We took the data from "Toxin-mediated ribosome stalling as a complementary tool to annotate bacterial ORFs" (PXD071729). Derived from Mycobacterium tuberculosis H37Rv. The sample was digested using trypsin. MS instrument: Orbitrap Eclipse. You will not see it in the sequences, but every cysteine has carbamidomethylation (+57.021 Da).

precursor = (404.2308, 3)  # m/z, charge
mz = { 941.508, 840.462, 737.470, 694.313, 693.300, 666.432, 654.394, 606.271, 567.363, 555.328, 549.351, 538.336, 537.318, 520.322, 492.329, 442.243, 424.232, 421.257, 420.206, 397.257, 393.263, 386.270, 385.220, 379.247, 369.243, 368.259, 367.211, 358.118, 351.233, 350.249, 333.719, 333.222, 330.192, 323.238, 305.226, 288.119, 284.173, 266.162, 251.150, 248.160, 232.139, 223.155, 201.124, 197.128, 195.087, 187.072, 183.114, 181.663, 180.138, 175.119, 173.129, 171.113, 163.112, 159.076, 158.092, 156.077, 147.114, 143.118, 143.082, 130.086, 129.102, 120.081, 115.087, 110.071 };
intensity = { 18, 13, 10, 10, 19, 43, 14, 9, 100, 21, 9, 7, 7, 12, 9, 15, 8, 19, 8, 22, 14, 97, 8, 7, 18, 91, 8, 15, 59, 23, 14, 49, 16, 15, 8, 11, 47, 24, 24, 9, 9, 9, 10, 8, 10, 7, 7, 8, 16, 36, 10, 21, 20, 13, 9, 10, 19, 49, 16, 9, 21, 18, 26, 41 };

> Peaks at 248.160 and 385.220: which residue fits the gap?
Measured gap 137.060 versus residue mass 137.059: a match to histidine (H).

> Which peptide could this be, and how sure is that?
VAVTGEVLGHTK - 0.99

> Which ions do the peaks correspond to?
110.07 imm H
129.10 y1-H2O
130.09 y1-NH3
143.12 a2
147.11 y1
171.11 b2
248.16 y2
367.21 y3-H2O
385.22 y3
424.23 y4-H2O
442.24 y4
537.32 y5-H2O
555.33 y5
654.39 y6
840.46 y8
941.51 y9
Probable co-eluting peptide: AAVGILHK [z=2] - b2 143.08, y2 284.17, y3 397.26, y5 567.36, y6 666.43, y7 737.47